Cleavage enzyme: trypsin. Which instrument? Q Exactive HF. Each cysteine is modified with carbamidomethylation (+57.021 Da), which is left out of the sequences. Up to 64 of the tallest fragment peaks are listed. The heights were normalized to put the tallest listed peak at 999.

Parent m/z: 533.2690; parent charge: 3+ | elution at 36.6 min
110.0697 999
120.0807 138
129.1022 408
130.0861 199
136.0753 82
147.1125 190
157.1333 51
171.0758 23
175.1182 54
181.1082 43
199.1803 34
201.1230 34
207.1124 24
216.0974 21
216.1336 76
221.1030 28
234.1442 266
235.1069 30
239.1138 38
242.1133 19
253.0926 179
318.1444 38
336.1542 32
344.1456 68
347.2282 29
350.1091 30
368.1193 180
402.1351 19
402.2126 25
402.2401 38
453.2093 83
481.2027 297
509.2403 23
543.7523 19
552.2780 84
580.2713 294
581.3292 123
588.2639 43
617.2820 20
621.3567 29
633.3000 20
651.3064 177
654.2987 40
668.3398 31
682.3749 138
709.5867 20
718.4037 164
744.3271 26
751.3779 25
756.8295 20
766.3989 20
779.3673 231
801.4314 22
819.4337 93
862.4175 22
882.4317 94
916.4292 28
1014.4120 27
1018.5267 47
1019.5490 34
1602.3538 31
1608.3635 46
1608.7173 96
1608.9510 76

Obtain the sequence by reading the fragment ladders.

Since the precursor at m/z 533.2690 has charge 3+, its neutral mass is 1596.785 Da.

y series, C-terminal residue first, counted from water plus a proton (19.018):
y1 147.1125: +128.0947 = K
y2 234.1442: +87.0317 = S
y3 347.2282: +113.0840 = L/I
y5 581.3292: +234.1010 = a mass that would fit A + Y, or F + S, or H + P
y6 682.3749: +101.0457 = T
y7 819.4337: +137.0588 = H
y9 1018.5267: +199.0930 = a mass that would fit A + Q
MH+ exceeds the last y ion by 579.27, corresponding to a gap of unknown composition

b series | from N-terminus | start H+ (1.007):
b2 253.0926: +252.0853 = a mass that would fit D + H
b3 368.1193: +115.0267 = D
b4 481.2027: +113.0834 = L/I
b5 580.2713: +99.0686 = V
b6 651.3064: +71.0351 = A
b7 779.3673: +128.0609 = Q
b8 916.4292: +137.0619 = H

So far the sequence reads [252.0853]DLVAQHT[234.1010]LSK, with masses in place of the unread parts. Mass does not tell L from I, so L stands for either.

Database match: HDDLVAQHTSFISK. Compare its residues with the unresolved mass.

HD accounts for the 252.0853 gap (calc. 252.086).
SF accounts for the 234.1010 gap (calc. 234.100).
Total: 1596.790 Da calculated, 1596.785 Da from the precursor.

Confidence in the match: very strong, 99%
Fragment matches: imm(H) 110.0697 | imm(F) 120.0807 | y1-H2O 129.1022 | y1-NH3 130.0861 | y1 147.1125 | int. IS 201.1230 | int. SF-CO 207.1124 | y2-H2O 216.1336 | int. HT-H2O 221.1030 | y2 234.1442 | int. SF 235.1069 | int. HT 239.1138 | b2 253.0926 | int. TSF-H2O 318.1444 | int. TSF 336.1542 | int. DDL 344.1456 | y3 347.2282 | b3-H2O 350.1091 | b3 368.1193 | a4 453.2093 | b4 481.2027 | b9(2+) 509.2403 | b10-H2O(2+) 543.7523 | a5 552.2780 | b5 580.2713 | y5 581.3292 | b11-H2O(2+) 617.2820 | b6-H2O 633.3000 | b6 651.3064 | y6 682.3749 | b7 779.3673 | y7-H2O 801.4314 | y7 819.4337 | b8 916.4292 | y9 1018.5267